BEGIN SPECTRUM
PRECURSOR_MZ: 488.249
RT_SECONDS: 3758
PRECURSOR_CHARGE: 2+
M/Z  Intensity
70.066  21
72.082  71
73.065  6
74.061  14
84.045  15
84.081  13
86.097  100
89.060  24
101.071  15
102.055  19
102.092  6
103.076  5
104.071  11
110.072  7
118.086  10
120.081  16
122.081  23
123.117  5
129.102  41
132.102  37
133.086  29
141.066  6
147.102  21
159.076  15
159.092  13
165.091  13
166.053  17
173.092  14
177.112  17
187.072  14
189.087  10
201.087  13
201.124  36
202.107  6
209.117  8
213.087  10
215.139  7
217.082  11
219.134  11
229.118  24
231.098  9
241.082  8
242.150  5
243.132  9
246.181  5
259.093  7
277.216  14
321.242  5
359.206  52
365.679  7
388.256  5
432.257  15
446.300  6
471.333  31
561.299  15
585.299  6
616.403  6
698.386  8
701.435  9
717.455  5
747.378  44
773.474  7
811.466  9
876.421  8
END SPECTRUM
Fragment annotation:
132.102,y1
219.134,y2
432.257,y4
561.299,y5
747.378,y6
876.421,y7
229.118,b2
365.679,y6-NH3++
201.124,a2
72.082,immonium V
84.045,immonium E-H2O
86.097,immonium L/I
102.055,immonium E
159.092,immonium W
Putative peptide: VEWEGRSL, probability 99%
PTMs: none | Chemical formula: C43H66N12O14 | Calculated mass: 974.4821 Da | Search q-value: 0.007 | Protein: Elongator complex protein 5 (ELP5, Q8TE02) | Position in protein: 18-25 | Taxon: Homo sapiens

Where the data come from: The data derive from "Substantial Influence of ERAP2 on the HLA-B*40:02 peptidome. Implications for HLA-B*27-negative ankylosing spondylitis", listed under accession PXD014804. Organism(s): Homo sapiens. Sample conditions: strain: HMy2.C1R transfected with HLA-B*40:02; material: B lymphoblastoid cells; extract: HLA class I-bound peptides (W6/32 immunoaffinity, acid elution). Sample preparation did not include digestion with a protease. Spectra were recorded on Q Exactive using HCD fragmentation.